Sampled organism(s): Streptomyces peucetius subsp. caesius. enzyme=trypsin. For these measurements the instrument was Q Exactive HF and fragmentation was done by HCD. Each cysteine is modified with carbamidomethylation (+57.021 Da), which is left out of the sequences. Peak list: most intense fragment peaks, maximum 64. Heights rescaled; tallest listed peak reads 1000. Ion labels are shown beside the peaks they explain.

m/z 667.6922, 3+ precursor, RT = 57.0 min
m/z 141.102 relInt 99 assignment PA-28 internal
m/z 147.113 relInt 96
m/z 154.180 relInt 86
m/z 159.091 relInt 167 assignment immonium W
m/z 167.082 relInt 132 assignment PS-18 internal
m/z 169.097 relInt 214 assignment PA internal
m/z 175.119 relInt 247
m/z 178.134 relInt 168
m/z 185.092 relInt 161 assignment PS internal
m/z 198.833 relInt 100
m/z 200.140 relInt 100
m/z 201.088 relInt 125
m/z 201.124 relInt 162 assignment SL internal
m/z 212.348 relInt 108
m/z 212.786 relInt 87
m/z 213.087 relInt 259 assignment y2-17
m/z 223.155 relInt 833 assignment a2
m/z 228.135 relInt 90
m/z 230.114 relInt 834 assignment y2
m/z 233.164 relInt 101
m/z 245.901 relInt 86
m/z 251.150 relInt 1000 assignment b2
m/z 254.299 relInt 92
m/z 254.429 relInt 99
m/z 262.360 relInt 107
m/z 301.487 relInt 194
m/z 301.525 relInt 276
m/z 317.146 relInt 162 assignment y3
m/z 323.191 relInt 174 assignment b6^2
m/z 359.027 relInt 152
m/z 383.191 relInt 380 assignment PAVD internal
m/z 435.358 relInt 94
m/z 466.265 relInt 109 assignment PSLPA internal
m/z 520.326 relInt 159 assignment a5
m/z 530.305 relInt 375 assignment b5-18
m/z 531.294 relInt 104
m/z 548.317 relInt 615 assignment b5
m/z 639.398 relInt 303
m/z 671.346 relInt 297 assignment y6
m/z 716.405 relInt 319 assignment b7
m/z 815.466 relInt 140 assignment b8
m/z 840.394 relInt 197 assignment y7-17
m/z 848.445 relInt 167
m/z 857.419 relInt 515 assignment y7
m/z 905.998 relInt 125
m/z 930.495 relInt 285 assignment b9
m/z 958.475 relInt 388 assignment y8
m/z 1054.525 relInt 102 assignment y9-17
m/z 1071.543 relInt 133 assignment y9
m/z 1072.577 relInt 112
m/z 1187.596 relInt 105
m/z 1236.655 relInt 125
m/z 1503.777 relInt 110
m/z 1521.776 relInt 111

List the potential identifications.
HLPSLPAVDLTWRPTSPN
How sure: 0.99
Runners-up: none close

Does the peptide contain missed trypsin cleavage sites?
There are none.